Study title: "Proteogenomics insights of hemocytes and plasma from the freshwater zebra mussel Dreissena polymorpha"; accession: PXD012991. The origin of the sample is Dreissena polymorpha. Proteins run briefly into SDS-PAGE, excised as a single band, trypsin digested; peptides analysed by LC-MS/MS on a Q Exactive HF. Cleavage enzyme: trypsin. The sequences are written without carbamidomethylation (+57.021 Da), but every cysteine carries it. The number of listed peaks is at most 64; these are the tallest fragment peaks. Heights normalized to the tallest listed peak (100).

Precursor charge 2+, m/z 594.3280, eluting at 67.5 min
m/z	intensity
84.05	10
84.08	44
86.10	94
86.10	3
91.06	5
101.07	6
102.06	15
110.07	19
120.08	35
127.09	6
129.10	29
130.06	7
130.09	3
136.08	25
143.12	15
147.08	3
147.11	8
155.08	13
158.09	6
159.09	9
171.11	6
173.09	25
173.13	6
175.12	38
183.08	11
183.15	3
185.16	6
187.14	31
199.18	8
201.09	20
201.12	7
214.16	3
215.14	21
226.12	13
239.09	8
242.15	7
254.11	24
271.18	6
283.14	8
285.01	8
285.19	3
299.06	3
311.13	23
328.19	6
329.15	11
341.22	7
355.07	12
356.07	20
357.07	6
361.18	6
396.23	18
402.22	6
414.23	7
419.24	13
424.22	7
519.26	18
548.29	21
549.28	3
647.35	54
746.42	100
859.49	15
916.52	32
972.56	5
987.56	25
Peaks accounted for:
m/z 175.12: y1 +R
m/z 419.24: y3 +MI
m/z 548.29: y4 +E
m/z 647.35: y5 +V
m/z 746.42: y6 +V
m/z 859.49: y7 +I
m/z 916.52: y8 +G
m/z 987.56: y9 +A
m/z 201.09: b2 +EA
m/z 329.15: b4 +AG
m/z 158.09: y1-17
m/z 271.18: y2-17
m/z 402.22: y3-17
m/z 183.08: b2-18
m/z 254.11: b3-18
m/z 311.13: b4-18
m/z 424.22: b5-18
m/z 102.06: a1
m/z 173.09: a2
m/z 143.12: int. GI-28
m/z 171.11: int. GI
m/z 242.15: int. AGI
m/z 328.19: int. VVE
m/z 341.22: int. AGIV
m/z 84.05: imm. E-18
m/z 86.10: imm. L/I
Sequence: EAAGIVVEMIR
Match probability: 99%
Close rivals: -
Mods: none
Elemental formula: C51H90N14O16S
Monoisotopic mass: 1186.6380 Da
Precursor error: +2.9 ppm
Precursor neutral mass: 1186.641 Da
Order taken from the database: E1-A2, M9-I10